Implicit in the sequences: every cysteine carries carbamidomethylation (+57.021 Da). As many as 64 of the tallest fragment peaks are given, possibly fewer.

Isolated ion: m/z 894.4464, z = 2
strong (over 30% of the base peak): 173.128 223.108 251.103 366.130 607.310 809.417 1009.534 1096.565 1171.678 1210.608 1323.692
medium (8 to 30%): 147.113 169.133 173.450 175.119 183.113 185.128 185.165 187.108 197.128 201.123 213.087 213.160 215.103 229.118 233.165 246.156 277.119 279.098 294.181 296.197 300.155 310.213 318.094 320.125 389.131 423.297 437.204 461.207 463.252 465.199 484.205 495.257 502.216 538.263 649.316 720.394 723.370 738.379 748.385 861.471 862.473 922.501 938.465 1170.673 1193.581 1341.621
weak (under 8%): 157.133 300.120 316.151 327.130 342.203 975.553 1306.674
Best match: SYDVLNSSIASIYEAR [99%]
Share of listed intensity explained: 59%
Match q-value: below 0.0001
Species: Fusobacterium nucleatum
Measured neutral mass: 1786.878 Da
Order taken from the database: S1-Y2, S11-I12, Y13-E14
What each peak is: 175.119 -> y1 +R, 246.156 -> y2 +A, 538.263 -> y4 +YE, 738.379 -> y6 +SI, 809.417 -> y7 +A, 922.501 -> y8 +I, 1009.534 -> y9 +S, 1096.565 -> y10 +S, 1210.608 -> y11 +N, 1323.692 -> y12 +L, 251.103 -> b2 +SY, 366.130 -> b3 +D, 465.199 -> b4 +V, 1193.581 -> y11-NH3, 1306.674 -> y12-NH3, 223.108 -> a2, 437.204 -> a4, 157.133 -> internal IA-CO, 173.128 -> internal SI-CO, 183.113 -> internal SI-H2O, 185.128 -> internal IA, 185.165 -> internal VL-CO, 187.108 -> internal DV-CO, 201.123 -> internal SI, 213.160 -> internal VL, 215.103 -> internal DV, 279.098 -> internal YD

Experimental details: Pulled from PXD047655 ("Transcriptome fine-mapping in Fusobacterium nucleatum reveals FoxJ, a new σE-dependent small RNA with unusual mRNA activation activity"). The sample originates from Fusobacterium nucleatum subsp. nucleatum ATCC 23726. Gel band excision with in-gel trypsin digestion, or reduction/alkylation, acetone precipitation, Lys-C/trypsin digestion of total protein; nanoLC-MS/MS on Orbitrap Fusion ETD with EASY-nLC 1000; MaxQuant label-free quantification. Recorded for this sample: strain: ATCC 23726; material: cells; genome: NZ_CP028109.1. The digest was prepared with trypsin. The mass spectrometer used was Orbitrap Fusion, with HCD as the fragmentation method.